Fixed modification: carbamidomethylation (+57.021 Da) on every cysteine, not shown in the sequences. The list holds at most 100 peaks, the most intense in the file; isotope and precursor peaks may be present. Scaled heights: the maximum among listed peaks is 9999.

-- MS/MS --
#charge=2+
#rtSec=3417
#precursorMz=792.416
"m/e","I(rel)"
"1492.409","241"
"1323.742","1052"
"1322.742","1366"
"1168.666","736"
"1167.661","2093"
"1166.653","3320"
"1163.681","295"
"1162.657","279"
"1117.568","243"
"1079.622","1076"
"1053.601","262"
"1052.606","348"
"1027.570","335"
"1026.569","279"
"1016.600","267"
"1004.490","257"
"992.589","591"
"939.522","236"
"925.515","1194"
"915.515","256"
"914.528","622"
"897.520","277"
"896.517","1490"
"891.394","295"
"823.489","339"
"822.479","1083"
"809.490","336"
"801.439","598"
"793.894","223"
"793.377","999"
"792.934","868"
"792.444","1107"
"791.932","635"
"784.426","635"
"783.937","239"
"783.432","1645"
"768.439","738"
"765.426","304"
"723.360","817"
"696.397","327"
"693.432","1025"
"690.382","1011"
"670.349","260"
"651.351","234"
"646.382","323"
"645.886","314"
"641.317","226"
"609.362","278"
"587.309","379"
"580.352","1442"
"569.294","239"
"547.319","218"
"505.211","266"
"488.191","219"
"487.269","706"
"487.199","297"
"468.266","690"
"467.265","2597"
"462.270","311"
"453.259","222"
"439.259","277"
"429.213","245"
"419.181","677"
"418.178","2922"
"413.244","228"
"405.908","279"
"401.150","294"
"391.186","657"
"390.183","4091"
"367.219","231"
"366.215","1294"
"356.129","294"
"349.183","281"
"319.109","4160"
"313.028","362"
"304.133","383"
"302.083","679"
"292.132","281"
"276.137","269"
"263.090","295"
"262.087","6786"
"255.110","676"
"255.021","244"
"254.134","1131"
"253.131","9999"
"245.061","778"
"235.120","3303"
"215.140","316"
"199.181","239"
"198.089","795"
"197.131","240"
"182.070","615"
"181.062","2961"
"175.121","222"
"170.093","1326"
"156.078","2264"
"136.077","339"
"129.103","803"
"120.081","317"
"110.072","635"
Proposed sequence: NM[Oxidation]GVSSGLELITLPH
Estimated probability: 80%
Other possibilities: NM[Oxidation]GVSSGLELLTLPH, 15%
I/L variants: identical fragment masses.
Observed mass: 1582.817 Da
Peak assignments (first sequence):
110.072  imm H
156.078  y1+
197.131  int IT-H2O
198.089  b2-CH4SO+
215.140  int IT
235.120  y2-H2O+
245.061  b2-NH3+
253.131  y2+
254.134  y2+ M+1
255.110  b3-CH4SO+
262.087  b2+
263.090  b2+ M+1
302.083  b3-NH3+
304.133  int M[Oxidation]GV
319.109  b3+
366.215  y3+
367.219  y3+ M+1
390.183  a4+
391.186  a4+ M+1
401.150  b4-NH3+
413.244  int GLEL
418.178  b4+
419.181  b4+ M+1
467.265  y4+
468.266  y4+ M+1
487.199  b5-H2O+
505.211  b5+
580.352  y5+
693.432  y6+
822.479  y7+
823.489  y7+ M+1
891.394  b9+
992.589  y9+
1079.622  y10+
1117.568  b11+
1166.653  y11+
1167.661  y11+ M+1
1168.666  y11+ M+2
1322.742  y13+
1323.742  y13+ M+1

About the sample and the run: Sample origin: Homo sapiens. The experiment used HCD for fragmentation.